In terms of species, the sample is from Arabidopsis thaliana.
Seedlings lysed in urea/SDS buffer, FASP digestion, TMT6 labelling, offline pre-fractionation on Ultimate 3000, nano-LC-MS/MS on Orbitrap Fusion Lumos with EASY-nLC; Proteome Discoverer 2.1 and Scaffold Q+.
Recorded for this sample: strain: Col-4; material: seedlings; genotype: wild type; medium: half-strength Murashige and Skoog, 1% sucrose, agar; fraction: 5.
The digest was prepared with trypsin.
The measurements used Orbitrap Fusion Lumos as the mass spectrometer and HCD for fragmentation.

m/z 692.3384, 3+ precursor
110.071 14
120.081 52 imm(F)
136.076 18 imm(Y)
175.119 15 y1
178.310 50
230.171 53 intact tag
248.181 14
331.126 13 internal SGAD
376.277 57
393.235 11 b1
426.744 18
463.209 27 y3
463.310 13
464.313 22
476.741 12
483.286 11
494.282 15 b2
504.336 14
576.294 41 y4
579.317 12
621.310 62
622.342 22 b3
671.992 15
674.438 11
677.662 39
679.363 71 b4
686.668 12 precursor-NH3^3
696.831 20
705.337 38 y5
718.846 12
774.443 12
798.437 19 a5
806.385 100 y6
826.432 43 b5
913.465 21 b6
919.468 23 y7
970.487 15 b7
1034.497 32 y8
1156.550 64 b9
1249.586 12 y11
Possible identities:
1) (+229.16)-YTQGFSGADITEIC(+57.02)QR | near certain
Modified residues: a TMT 6/10/11-plex tag on the N-terminus and carbamidomethylation on C14
Monoisotopic mass: 2073.9992 Da
Precursor error: -2.8 ppm
Explained intensity: 64%
Bonds covered: 14 of 15
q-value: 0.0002
Observed mass: 2073.993 Da